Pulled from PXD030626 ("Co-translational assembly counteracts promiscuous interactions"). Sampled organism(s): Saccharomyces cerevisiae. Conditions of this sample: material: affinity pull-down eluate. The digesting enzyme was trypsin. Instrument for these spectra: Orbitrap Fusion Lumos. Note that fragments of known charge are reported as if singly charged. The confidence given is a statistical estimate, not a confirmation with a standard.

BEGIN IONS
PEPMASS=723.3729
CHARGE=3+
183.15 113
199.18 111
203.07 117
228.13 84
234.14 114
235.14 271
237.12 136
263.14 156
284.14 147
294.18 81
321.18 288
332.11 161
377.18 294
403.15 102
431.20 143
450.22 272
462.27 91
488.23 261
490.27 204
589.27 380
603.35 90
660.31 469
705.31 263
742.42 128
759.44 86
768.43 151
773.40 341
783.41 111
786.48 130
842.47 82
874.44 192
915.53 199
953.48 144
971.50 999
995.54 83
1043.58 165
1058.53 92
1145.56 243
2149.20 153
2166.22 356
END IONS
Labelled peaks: 228.13 [NL internal]; 235.14 [a2+]; 263.14 [b2+]; 284.14 [y3+]; 377.18 [b3+]; 431.20 [y4+]; 462.27 [a4+]; 488.23 [y5+]; 490.27 [b4+]; 589.27 [y6+]; 603.35 [b5+]; 660.31 [y7+]; 742.42 [b7-NH3+]; 759.44 [b7+]; 773.40 [y8+]; 874.44 [y9+]; 953.48 [y19++]; 971.50 [y10+]; 1058.53 [y11+]; 1145.56 [y12+]
Top hit: YVNLLGVTYSSPTLATGFGAH (99%)
Modifications: none; Calculated monoisotopic mass: 2167.0950 Da; Error: +0.9 ppm; Measured neutral mass: 2167.097 Da; Termini: one end was not made by the enzyme; Stretches of unproven order: Y1-V2, G6-V7, T8-Y9, G19-H21